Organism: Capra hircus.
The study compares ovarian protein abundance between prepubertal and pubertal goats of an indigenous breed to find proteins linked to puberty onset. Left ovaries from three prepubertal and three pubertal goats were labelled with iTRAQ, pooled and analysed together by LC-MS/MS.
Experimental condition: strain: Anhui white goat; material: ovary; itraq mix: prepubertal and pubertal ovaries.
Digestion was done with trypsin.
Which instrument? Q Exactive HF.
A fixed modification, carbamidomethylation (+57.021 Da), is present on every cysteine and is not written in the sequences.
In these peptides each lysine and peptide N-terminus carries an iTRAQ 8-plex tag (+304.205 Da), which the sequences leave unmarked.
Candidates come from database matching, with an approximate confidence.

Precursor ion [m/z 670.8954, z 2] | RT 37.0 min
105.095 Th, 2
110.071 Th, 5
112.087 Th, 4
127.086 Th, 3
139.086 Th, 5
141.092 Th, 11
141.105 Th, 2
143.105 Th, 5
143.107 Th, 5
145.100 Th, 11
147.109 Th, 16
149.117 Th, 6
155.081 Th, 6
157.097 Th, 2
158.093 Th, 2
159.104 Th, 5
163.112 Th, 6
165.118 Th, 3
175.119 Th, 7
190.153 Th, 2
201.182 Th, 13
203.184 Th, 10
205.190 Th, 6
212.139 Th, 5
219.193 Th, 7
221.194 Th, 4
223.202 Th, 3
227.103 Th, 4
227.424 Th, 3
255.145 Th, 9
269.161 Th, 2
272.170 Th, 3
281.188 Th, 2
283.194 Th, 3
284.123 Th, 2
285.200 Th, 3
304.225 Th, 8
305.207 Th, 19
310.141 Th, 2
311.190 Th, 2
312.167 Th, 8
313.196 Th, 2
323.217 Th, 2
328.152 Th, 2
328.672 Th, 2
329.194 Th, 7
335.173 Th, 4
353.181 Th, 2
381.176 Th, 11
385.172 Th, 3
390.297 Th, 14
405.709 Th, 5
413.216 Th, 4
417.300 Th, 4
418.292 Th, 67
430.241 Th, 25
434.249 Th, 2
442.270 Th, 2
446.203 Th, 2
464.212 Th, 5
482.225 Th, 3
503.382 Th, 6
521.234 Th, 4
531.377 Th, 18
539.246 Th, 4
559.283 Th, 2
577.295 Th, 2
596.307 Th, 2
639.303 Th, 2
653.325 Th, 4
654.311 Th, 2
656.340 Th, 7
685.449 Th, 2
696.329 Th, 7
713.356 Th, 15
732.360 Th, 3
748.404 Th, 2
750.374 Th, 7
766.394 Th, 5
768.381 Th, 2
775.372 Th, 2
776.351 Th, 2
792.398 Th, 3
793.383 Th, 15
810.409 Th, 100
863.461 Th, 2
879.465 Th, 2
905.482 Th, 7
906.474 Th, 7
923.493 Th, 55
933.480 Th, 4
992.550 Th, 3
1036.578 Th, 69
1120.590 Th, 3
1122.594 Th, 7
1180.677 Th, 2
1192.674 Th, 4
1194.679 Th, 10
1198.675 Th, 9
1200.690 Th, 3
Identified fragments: 112.087 is imm(R-NH3), 127.086 is internal-PG-CO, 155.081 is internal-PG, 158.093 is y1-NH3, 175.119 is y1, 227.103 is internal-PE, 255.145 is y2-NH3, 272.170 is y2, 284.123 is internal-GPE, 310.141 is internal-PET-H2O, 312.167 is y3-NH3, 328.152 is internal-PET, 328.672 is y6++, 329.194 is y3, 381.176 is internal-PGPE, 385.172 is internal-GPET, 390.297 is a1, 405.709 is y8++, 413.216 is y4-NH3, 418.292 is b1, 430.241 is y4, 482.225 is internal-PGPET, 503.382 is a2, 531.377 is b2, 539.246 is internal-PGPETG, 559.283 is y5, 639.303 is y6-NH3, 656.340 is y6, 685.449 is b4, 696.329 is y7-NH3, 713.356 is y7, 792.398 is y8-H2O, 793.383 is y8-NH3, 810.409 is y8, 905.482 is y9-H2O, 906.474 is y9-NH3, 923.493 is y9
Sequence: ILPGPETGPR (prob. 99%)
Modifications: only the fixed ones; Precursor error: -0.3 ppm; Share of listed intensity explained: 55%; Measured neutral mass: 1339.776 Da